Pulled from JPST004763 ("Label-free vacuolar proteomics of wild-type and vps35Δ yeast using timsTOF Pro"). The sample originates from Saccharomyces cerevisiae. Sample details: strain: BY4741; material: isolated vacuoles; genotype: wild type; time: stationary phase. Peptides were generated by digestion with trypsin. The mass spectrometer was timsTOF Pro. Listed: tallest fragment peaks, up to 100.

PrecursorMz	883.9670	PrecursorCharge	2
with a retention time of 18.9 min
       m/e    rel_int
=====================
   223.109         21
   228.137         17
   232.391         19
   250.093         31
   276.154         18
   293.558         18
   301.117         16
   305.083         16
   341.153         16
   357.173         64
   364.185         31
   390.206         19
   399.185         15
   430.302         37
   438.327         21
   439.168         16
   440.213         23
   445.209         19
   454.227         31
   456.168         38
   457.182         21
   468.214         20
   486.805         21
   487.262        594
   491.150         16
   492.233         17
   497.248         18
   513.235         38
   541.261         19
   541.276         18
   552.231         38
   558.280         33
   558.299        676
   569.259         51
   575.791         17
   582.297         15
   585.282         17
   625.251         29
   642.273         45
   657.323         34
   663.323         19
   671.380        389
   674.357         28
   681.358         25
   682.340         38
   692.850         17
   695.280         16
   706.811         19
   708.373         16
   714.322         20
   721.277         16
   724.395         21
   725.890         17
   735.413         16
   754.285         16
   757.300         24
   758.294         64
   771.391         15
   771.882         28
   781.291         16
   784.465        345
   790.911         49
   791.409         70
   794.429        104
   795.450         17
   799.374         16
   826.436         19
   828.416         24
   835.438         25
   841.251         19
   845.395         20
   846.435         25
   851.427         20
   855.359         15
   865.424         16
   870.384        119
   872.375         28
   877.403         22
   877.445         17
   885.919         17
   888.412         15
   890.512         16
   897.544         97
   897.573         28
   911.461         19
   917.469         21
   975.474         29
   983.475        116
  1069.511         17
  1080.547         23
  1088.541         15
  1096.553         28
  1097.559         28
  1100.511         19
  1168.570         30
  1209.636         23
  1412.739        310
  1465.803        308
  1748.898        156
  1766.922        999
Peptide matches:
1. VSDPNEDLIIIAPTNR, probability 99%
Modified residues: none | Elemental formula: C76H127N21O27 | Calculated monoisotopic mass: 1765.9210 Da | Precursor mass error: -0.9 ppm | Bond coverage: 12 of 15 | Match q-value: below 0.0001 | Protein's organism: Saccharomyces cerevisiae | Residues whose order the peaks leave open: V1-S2, T14-R16
Peak assignments: [(1766.922, "precursor"), (558.299, "y5"), (487.262, "y4"), (671.380, "y6"), (784.465, "y7"), (1465.803, "y13"), (870.384, "b8"), (983.475, "b9"), (897.544, "y8"), (791.409, "y14++ isotope"), (569.259, "PNEDL internal"), (790.911, "y14++"), (642.273, "b6"), (513.235, "b5"), (682.340, "PNEDLI internal"), (625.251, "b6-NH3"), (1097.559, "b10 isotope"), (1096.553, "b10"), (757.300, "b7"), (1209.636, "b11"), (724.395, "y13-H2O++"), (390.206, "y3"), (541.276, "y5-NH3"), (399.185, "b4")]
Apparently also in the isolation window: INEPQVLSDNLEELR, 2+, precursor 884.96. Ions: b4 454.227, b6 681.358, y8 975.474, y12 1412.739